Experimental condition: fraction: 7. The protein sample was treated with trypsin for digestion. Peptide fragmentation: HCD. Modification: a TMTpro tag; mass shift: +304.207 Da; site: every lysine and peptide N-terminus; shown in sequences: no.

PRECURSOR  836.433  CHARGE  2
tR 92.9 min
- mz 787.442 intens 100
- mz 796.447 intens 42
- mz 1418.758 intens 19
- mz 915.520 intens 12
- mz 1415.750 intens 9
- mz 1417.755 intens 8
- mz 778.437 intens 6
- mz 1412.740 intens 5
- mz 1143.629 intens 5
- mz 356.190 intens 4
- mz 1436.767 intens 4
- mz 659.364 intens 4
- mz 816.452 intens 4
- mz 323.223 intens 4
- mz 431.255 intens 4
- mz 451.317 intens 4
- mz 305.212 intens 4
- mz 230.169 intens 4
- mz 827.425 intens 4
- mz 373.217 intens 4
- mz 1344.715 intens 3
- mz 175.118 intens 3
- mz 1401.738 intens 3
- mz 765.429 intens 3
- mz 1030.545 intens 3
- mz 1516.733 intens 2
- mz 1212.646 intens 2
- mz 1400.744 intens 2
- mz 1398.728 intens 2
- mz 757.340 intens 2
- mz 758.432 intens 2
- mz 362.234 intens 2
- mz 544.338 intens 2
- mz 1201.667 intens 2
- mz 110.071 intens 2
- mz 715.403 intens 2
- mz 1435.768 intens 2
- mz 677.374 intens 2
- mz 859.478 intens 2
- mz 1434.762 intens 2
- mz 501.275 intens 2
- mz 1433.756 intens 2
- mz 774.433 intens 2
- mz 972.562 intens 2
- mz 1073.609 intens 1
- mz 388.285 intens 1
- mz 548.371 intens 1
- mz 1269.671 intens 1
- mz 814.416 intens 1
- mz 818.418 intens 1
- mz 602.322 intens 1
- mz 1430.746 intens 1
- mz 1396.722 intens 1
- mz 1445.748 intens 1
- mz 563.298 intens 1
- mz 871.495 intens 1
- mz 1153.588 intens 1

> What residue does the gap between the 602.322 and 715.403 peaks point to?
They sit 113.081 apart, and that matches leucine or isoleucine (L/I) (residue mass 113.084).

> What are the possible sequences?
GS[Phospho]LDVTLTQPTR
P(correct): 99%

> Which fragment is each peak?
175.118 y1
305.212 cleaved tag
356.190 y3-NH3
362.234 b1
373.217 y3
431.255 b2-H3PO4
501.275 y4
544.338 b3-H3PO4
602.322 y5
659.364 b4-H3PO4
715.403 y6
757.340 b4
758.432 b5-H3PO4
787.442 precursor-H3PO4^2
816.452 y7
827.425 precursor-H2O^2
859.478 b6-H3PO4
915.520 y8
972.562 b7-H3PO4
1030.545 y9
1073.609 b8-H3PO4
1143.629 y10
1201.667 b9-H3PO4
1212.646 y11-H3PO4